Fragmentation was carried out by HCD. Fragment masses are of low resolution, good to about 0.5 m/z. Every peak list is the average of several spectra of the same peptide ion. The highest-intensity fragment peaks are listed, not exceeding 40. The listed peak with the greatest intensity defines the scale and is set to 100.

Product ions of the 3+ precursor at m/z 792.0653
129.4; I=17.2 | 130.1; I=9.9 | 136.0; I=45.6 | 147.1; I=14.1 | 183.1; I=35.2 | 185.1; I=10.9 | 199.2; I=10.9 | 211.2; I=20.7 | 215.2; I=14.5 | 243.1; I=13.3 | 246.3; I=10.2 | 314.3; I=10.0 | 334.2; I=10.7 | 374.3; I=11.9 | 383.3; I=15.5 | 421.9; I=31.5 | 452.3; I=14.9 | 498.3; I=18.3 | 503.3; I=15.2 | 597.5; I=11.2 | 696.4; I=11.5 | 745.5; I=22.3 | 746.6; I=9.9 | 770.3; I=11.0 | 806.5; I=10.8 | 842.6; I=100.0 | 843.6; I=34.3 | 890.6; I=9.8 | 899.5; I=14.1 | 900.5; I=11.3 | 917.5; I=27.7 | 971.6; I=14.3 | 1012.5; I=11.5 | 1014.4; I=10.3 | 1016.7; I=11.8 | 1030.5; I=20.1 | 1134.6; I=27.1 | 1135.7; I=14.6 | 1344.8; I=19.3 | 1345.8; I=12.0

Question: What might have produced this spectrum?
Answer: IEAWNSDTLPIYEPGLDDVVK - 0.99

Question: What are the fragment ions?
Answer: 147.1 is y(1)+, 246.3 is y(2)+, 745.5 is y(7)+, 842.6 is y(8)+, 421.9 is y(8)++, 971.6 is y(9)+, 1134.6 is y(10)+, 1344.8 is y(12)+, 243.1 is b(2)+, 314.3 is b(3)+, 917.5 is b(8)+, 1030.5 is b(9)+, 130.1 is y(1)-NH3+, 899.5 is b(8)-H2O+, 1012.5 is b(9)-H2O+, 806.5 is b(14)-H2O++, 215.2 is a(2)+, 136.0 is imm(Y), 746.6 is y(7)+ M+1, 843.6 is y(8)+ M+1, 1135.7 is y(10)+ M+1, 1345.8 is y(12)+ M+1

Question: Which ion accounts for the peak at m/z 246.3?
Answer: Ion y(2)+ is the peak at m/z 246.3: the last 2 residues (VK), charge 1+.